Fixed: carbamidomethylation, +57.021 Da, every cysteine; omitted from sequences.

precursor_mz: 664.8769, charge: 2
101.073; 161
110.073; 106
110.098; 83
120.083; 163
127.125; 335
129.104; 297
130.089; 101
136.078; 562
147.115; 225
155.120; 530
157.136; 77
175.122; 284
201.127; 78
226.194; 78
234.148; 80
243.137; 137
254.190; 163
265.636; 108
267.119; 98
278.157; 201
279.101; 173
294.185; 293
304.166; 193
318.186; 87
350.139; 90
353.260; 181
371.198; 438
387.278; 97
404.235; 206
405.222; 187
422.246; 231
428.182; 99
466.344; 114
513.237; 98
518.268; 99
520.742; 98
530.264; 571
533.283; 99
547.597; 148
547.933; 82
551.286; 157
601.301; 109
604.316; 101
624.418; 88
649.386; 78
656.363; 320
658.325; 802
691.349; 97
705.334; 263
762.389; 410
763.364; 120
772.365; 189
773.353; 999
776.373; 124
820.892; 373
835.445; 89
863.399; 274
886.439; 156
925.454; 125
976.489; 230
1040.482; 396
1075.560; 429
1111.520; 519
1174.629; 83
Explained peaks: none
Putative peptide: no reliable match
Neutral mass: 1327.739 Da

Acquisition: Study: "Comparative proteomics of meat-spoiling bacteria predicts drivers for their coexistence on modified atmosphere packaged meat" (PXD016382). Proteolytic enzyme: trypsin. Instrument = Q Exactive HF-X; fragmentation = HCD.